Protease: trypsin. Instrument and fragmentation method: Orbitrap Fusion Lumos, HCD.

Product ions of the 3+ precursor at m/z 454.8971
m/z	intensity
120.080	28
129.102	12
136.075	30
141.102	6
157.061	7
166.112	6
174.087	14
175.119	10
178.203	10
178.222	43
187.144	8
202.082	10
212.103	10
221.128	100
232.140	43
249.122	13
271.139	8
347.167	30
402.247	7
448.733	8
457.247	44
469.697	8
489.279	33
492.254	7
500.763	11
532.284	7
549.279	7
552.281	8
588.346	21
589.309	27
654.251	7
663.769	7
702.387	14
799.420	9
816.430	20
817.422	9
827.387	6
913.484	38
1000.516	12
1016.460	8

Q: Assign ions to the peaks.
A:
y1	175.119
y2	232.140
y3	347.167
y3++	174.087
y4	589.309
y5	702.387
y6	816.430
y7	913.484
y7++	457.247
y8	1000.516
y8++	500.763
b2	249.122
y7-NH3++	448.733
y8-NH3++	492.254
a2	221.128
int(NS)	202.082
int(PN)	212.103
Imm-F	120.080

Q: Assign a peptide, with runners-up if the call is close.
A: TFNSPNLK(+114.04)DGR 99%